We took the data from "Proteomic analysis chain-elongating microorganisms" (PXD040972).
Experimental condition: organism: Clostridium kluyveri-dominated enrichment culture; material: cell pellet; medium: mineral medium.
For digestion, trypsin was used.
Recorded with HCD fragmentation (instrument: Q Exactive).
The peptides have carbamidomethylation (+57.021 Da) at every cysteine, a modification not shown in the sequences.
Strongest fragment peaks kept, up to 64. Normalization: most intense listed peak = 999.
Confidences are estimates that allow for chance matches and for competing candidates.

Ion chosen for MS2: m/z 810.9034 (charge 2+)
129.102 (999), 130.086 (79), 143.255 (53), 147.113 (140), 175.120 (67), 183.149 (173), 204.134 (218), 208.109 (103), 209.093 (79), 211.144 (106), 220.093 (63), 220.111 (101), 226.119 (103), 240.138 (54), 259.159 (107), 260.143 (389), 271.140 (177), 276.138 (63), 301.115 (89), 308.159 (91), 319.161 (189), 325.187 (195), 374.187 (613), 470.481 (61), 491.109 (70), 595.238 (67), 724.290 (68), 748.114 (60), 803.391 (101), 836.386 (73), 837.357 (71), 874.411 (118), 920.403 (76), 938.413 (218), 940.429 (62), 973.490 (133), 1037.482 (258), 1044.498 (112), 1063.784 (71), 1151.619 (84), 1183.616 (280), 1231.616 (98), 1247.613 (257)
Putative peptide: MKNPIVTIEM[Oxidation]EN[Deamidated]GK
Reliability: confident
Alternative assignments: none
Theoretical neutral mass: 1619.7899 Da; Mass error: +1.5 ppm
Fragment matches:
129.102 999 y1-H2O
130.086 79 y1-NH3
143.255 53 ?
147.113 140 y1
175.120 67 ?
183.149 173 internal-PI-CO
204.134 218 y2
208.109 103 ?
209.093 79 ?
211.144 106 internal-PI
220.093 63 ?
220.111 101 ?
226.119 103 ?
240.138 54 ?
259.159 107 ?
260.143 389 b2
271.140 177 ?
276.138 63 ?
301.115 89 ?
308.159 91 ?
319.161 189 y3
325.187 195 internal-NPI
374.187 613 b3
470.481 61 ?
491.109 70 ?
595.238 67 y5
724.290 68 ?
748.114 60 ?
803.391 101 ?
836.386 73 ?
837.357 71 ?
874.411 118 y8-CH4SO
920.403 76 y8-H2O
938.413 218 y8
940.429 62 ?
973.490 133 y9-CH4SO
1037.482 258 y9
1044.498 112 ?
1063.784 71 ?
1151.619 84 ?
1183.616 280 y11-CH4SO
1231.616 98 ?
1247.613 257 y11